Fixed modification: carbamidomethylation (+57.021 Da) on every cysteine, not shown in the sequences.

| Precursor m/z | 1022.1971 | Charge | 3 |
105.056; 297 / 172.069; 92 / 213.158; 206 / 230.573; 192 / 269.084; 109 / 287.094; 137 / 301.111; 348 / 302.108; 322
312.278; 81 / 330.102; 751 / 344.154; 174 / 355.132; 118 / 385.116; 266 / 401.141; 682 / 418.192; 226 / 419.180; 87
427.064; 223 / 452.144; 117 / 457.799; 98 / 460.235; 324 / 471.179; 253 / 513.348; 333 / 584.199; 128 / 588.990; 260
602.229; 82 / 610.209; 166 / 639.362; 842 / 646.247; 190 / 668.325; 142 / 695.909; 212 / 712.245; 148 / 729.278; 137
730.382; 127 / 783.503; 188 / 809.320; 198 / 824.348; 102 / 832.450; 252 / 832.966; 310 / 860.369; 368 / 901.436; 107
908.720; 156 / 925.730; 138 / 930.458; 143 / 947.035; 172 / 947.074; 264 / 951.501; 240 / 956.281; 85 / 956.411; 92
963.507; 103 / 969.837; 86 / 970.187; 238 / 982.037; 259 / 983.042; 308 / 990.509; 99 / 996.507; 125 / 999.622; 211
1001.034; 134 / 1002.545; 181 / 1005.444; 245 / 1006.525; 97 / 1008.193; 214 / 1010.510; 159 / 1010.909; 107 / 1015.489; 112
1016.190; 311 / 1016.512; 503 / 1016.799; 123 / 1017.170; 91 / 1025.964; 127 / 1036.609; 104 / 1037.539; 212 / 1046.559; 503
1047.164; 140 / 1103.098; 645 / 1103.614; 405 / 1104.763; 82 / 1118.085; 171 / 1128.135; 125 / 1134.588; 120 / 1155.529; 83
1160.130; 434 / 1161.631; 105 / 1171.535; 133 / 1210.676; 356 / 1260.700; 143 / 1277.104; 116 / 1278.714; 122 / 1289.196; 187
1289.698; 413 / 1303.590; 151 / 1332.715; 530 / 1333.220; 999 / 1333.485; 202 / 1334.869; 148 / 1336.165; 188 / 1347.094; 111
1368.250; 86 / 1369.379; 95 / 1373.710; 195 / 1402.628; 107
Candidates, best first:
* [+43.0058]-DGNASGTTLLEALDCILPPTRPTDKPLR, 40%
Observed mass: 3063.569 Da
Peak identities: y4 at 513.35; y11^2+ at 639.36; y12^2+ at 695.91; y17^2+ at 982.04; y18^2+ at 1046.56; y19^2+ at 1103.10; y22^2+ at 1260.70; y23^2+ at 1289.20; y24^2+ at 1332.72; y25^2+ at 1368.25; b3 at 330.10; b4 at 401.14; b7 at 646.25; b9 at 860.37; y18-H2O^2+ at 1037.54; b8-H2O at 729.28; b12-H2O at 1155.53; a3 at 302.11; precursor-H2O^3+ at 1016.19; precursor-NH3^3+ at 1016.51; y23^2+ M+1 at 1289.70; y24^2+ M+1 at 1333.22

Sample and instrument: The sample comes from Homo sapiens. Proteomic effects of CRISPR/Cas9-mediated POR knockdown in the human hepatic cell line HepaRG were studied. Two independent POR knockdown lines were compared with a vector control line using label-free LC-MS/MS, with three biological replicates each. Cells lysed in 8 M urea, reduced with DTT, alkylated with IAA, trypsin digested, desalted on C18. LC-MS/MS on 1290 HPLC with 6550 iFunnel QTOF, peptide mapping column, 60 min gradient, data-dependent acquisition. Conditions of this sample: strain: HepaRG; material: differentiated HepaRG cells; genotype: vector control. The proteins underwent trypsin digestion. The measurements were made on 6550 iFunnel Q-TOF LC/MS.